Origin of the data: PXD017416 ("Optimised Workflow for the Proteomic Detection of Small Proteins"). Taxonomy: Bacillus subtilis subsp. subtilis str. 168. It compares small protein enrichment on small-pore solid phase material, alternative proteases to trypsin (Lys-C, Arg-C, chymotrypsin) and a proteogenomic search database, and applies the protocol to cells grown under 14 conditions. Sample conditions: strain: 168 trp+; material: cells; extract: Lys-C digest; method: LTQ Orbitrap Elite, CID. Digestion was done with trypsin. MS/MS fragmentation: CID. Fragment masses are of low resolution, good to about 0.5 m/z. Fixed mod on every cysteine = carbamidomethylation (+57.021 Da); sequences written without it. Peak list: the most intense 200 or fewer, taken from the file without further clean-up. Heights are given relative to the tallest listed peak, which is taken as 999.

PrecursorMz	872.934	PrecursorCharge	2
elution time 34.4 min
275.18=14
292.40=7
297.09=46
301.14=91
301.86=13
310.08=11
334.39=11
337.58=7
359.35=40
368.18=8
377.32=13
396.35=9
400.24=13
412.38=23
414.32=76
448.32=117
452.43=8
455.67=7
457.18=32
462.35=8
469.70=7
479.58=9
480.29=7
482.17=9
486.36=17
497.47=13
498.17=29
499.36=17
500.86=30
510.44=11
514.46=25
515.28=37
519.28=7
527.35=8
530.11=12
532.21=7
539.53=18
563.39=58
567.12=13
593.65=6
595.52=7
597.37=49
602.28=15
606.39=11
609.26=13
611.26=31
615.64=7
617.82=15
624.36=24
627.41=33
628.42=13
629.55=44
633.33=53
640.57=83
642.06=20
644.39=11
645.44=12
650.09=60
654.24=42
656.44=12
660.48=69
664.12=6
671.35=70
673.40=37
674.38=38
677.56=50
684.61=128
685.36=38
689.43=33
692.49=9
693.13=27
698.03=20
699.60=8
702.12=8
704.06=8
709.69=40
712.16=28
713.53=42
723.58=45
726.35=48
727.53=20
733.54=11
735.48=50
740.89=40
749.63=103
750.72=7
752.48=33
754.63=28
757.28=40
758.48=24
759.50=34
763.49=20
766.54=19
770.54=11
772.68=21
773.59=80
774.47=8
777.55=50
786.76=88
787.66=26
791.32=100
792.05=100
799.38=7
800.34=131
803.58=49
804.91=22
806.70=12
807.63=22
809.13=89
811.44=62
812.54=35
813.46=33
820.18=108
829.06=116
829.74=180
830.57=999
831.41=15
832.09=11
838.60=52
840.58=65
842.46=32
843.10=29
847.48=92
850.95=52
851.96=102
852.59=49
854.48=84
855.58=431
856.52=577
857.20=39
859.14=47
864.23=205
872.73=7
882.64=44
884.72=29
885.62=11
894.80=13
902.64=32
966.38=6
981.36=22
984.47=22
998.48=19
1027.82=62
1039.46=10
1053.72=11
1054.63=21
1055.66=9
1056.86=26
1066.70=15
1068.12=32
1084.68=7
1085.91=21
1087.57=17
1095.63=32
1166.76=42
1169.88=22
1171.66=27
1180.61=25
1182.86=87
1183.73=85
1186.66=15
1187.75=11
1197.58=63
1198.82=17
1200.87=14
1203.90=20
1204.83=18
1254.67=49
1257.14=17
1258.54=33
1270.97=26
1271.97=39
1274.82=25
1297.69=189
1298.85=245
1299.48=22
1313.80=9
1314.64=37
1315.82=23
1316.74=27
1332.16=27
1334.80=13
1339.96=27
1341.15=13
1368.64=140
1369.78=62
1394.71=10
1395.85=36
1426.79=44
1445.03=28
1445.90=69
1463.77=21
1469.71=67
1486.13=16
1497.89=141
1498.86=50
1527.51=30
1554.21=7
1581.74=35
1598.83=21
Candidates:
  YHLGANRELQDAETK [99%]
Modifications: none
Elemental formula: C74H117N23O26
Calculated monoisotopic mass: 1743.8540 Da
Matched intensity: 16%
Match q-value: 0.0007
From protein: 2-oxoglutarate dehydrogenase E1 component (odhA, P23129)
Protein positions: 297-311
Taxon: Bacillus subtilis
Precursor neutral mass: 1743.853 Da
Order not fixed by the main ion series: Y1-H2, A5-L9
Fragment ions:
y4 448.32
y5 563.39
y11 1274.82
b2 301.14
b3 414.32
b9 1054.63
b10 1182.86
b11 1297.69
b12 1368.64
b13 1497.89
b13 2+ 749.63
b14 1598.83
y6-H2O 673.40
y6-NH3 674.38
y13-H2O 1426.79
precursor-H2O 2+ 864.23
b9 isotope 1055.66
b12 isotope 1369.78
b13 isotope 1498.86